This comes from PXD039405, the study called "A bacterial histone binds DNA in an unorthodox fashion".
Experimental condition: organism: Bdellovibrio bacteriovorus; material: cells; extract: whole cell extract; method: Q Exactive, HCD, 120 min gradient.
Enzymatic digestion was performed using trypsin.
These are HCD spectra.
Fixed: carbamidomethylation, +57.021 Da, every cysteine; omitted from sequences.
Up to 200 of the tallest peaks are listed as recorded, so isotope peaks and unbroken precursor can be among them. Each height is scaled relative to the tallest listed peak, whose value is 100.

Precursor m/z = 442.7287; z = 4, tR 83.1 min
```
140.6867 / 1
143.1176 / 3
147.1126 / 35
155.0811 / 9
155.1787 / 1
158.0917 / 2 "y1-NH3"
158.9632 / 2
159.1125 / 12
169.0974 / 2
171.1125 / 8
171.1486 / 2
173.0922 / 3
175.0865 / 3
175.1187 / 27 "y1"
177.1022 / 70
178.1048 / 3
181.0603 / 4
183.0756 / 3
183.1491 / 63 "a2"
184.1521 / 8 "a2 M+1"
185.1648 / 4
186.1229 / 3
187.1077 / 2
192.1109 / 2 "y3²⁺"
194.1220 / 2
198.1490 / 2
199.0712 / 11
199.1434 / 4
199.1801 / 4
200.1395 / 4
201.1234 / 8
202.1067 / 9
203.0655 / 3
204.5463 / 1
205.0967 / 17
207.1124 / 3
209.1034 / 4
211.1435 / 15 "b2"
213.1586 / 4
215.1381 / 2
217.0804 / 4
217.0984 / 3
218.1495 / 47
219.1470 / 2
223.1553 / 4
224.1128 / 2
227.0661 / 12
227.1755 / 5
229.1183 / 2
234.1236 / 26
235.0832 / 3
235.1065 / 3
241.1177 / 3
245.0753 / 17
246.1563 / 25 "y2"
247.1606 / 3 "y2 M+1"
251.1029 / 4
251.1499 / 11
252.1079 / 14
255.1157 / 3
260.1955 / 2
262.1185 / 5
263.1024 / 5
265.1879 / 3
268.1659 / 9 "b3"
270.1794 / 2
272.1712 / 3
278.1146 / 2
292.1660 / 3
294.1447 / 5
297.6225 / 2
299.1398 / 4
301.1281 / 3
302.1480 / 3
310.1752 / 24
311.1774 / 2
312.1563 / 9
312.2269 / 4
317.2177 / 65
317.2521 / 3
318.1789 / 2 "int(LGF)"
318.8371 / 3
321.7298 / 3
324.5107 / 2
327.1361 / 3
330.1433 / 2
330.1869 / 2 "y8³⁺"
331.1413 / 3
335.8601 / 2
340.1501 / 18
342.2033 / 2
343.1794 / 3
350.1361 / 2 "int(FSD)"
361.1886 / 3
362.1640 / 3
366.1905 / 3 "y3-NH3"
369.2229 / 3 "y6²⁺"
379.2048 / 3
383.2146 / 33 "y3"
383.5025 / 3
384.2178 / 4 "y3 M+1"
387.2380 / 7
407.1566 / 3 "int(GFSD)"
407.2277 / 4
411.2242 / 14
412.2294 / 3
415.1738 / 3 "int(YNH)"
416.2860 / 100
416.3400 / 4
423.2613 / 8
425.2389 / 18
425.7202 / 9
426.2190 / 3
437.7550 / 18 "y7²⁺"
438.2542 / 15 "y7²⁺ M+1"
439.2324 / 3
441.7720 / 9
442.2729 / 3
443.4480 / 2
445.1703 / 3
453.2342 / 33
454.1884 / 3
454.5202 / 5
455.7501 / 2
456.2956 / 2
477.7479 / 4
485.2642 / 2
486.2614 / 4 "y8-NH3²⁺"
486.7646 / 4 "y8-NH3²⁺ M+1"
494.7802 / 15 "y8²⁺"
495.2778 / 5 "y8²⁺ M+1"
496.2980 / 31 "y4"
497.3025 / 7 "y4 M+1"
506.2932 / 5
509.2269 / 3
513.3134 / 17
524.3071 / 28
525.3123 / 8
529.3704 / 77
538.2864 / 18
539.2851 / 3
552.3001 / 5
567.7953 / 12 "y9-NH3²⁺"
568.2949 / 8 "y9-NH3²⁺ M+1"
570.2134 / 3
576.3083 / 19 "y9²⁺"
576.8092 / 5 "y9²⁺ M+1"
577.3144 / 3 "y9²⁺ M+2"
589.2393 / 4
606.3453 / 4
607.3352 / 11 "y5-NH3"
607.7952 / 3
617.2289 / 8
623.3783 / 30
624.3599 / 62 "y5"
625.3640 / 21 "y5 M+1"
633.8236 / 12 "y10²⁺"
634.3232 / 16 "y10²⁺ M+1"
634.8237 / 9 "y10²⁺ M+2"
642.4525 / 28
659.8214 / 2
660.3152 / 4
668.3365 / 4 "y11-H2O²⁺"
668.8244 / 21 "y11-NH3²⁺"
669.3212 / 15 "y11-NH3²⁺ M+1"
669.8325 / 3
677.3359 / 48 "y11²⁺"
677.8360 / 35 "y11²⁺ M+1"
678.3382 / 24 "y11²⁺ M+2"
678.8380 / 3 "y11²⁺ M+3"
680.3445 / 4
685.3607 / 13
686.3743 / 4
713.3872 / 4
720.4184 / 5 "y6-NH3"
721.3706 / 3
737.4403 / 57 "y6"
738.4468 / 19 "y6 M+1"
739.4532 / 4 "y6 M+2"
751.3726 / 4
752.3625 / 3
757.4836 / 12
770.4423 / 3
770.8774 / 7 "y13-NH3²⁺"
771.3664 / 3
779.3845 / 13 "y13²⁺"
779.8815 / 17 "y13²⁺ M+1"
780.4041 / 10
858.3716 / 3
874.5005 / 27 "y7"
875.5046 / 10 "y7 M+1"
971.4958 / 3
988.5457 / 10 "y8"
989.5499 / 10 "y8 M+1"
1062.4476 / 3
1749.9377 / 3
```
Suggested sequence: PLGFSDYNHLQLHAR 99%
Modifications: none; Formula: C80H118N24O22; Precursor error: +0.2 ppm; Backbone bonds with an ion: 13 of 14; From protein: Capsular polysaccharide synthesis enzyme Cap5G (capG, Q6MME0); Residues: 262-276; Organism: Bdellovibrio bacteriovorus; Order taken from the database: P1-L2